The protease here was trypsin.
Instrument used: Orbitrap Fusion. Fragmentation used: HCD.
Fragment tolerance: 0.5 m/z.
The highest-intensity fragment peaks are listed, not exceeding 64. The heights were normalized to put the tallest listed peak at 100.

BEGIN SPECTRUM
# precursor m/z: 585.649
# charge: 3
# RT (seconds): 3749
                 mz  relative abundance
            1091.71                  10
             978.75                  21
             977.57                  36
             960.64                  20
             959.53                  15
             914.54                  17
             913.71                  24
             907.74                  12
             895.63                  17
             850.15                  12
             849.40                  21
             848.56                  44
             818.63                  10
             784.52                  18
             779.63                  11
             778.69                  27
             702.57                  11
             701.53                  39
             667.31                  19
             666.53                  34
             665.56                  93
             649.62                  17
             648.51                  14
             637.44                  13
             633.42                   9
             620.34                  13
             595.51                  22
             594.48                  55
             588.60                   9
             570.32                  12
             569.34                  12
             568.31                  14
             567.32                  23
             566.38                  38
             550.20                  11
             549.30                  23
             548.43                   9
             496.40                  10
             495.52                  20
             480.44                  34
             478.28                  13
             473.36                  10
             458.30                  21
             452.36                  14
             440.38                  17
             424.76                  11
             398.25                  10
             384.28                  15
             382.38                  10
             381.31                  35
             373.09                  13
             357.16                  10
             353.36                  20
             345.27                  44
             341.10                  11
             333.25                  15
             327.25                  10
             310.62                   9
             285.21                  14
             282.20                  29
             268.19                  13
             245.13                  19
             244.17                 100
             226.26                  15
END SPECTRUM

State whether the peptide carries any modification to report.
Yes, record oxidation on M10.

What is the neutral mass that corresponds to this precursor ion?
Computed: 1753.925 Da. Method: (m/z − 1.00728) × 3.

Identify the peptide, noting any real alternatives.
  VPAIVNALEM[Oxidation]NELTPK - firm

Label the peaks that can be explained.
[(226.26, "y2-18"), (244.17, "y2"), (268.19, "b3"), (345.27, "y3"), (353.36, "a4"), (381.31, "b4"), (382.38, "b4+i"), (440.38, "y4-18"), (458.30, "y4"), (480.44, "b5"), (594.48, "b6"), (595.51, "b6+i"), (648.51, "b7-17"), (649.62, "b12^2"), (665.56, "b7"), (666.53, "b7+i"), (701.53, "y6"), (702.57, "y6+i"), (848.56, "y7"), (849.40, "y7+i"), (977.57, "y8"), (978.75, "y8+i")]

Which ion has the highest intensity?
Ion: y2. m/z: 244.17. Corresponds to the last 2 residues (PK), charge 1+.

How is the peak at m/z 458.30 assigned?
The annotation at m/z 458.30 is y4, which stands for the last 4 residues (LTPK), charge 1+.

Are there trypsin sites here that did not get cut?
None were missed.